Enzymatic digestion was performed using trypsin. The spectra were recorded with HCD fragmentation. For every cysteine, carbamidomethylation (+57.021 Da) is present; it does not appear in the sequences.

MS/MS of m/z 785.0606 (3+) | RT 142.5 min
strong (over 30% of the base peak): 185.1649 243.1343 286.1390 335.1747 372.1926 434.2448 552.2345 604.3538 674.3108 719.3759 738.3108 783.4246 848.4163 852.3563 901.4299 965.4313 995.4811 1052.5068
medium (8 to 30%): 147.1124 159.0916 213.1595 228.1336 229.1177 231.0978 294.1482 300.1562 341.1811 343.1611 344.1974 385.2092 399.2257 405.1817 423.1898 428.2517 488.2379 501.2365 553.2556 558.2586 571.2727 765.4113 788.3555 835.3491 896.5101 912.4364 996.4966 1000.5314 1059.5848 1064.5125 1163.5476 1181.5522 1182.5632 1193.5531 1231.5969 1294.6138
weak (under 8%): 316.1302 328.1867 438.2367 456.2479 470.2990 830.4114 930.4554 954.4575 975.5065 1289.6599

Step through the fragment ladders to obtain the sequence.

Charge 3+ and m/z 785.0606 put the neutral mass of the precursor at 2352.160 Da.

The y-ion series, read from the C-terminus, with a start of 19.018 (water plus a proton):
y1 147.1124: +128.0946 = K
y2 294.1482: +147.0358 = M(+15.99)
y3 423.1898: +129.0416 = E
y4 552.2345: +129.0447 = E
y5 738.3108: +186.0763 = W
y6 852.3563: +114.0455 = N
y7 965.4313: +113.0750 = L/I
y8 1064.5125: +99.0812 = V
y9 1193.5531: +129.0406 = E
y10 1294.6138: +101.0607 = T
MH+ - last y ion: 1058.55 = residues not identified by this step

b series, N-terminal end first, starting from the mass of a proton (1.007):
b2 213.1595: +212.1522 = a gap, perhaps L/I + V
b3 328.1867: +115.0272 = D
b4 385.2092: +57.0225 = G
b 783.4246: +398.2154 = residues not identified by this step
b 896.5101: +113.0855 = L/I
b 1059.5848: +163.0747 = Y
b 1289.6599: +230.0751 = a gap, perhaps E + T

So far the sequence reads [212.1522]DG[398.2154]LYTEVLNWEEM[Oxidation]K, with masses in place of the unread parts. Mass does not tell L from I, so L stands for either.

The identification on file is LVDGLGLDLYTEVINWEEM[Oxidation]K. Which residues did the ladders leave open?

212.1522: LV, 212.152 by calculation
398.2154: LGLD, 398.217 by calculation
The whole peptide comes to 2352.156 Da, against 2352.160 measured.

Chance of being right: 0.99
Annotated peaks:
- 147.1124: y1
- 159.0916: Imm-W
- 185.1649: a2
- 213.1595: b2
- 228.1336: internal GLG
- 286.1390: internal DGL
- 294.1482: y2
- 328.1867: b3
- 343.1611: internal DGLG
- 385.2092: b4
- 399.2257: internal LGLD
- 405.1817: y3-H2O
- 423.1898: y3
- 456.2479: internal EVIN
- 488.2379: y4-CH4SO
- 552.2345: y4
- 674.3108: y5-CH4SO
- 738.3108: y5
- 765.4113: b8-H2O
- 783.4246: b8
- 788.3555: y6-CH4SO
- 852.3563: y6
- 896.5101: b9
- 965.4313: y7
- 1059.5848: b10
- 1064.5125: y8
- 1193.5531: y9
- 1289.6599: b12
- 1294.6138: y10